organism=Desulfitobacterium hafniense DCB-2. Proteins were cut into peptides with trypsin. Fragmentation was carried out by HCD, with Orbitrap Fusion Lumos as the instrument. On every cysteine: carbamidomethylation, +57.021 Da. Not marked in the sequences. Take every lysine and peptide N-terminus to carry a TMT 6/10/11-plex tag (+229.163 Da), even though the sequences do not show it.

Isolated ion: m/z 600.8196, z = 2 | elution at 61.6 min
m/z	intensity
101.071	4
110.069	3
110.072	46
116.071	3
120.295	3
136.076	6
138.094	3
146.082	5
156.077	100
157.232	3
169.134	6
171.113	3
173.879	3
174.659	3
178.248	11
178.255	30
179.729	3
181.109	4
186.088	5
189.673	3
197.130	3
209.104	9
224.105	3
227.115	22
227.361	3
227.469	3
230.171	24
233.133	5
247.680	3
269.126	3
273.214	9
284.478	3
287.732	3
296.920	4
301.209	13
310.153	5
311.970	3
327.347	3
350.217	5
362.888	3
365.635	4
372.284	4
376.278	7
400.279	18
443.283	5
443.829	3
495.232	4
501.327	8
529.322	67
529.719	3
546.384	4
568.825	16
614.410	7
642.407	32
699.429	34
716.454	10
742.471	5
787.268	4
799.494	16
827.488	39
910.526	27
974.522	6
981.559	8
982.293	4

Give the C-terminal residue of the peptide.
The residue is histidine (H).

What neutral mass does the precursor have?
Mass (neutral) 1199.625 Da, computed as (m/z − 1.00728) × 2.

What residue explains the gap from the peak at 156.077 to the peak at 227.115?
The two peaks differ by 71.038; this matches alanine (A), residue mass 71.037.

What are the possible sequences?
AVEIGQM(ox)AH - 99%

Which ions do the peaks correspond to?
- y1, 156.077
- b3, 529.322
- Imm-H, 110.072
- b6, 827.488
- b5, 699.429
- b4, 642.407
- b7-CH4SO, 910.526
- tag ion, 230.171
- y2, 227.115
- b2, 400.279
- precursor-CH4SO²⁺, 568.825
- a6, 799.494
- b1, 301.209
- y2-H2O, 209.104
- a1, 273.214
- b8-CH4SO, 981.559
- a3, 501.327
- a4, 614.410
- b7, 974.522
- int. GQ, 186.088
- y3-CH4SO, 310.153
- a2, 372.284
- Imm-Q, 101.071
- y5-CH4SO, 495.232
- int. IG, 171.113

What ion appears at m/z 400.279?
Assignment for m/z 400.279: b2, i.e. the first 2 residues (AV), charge 1+.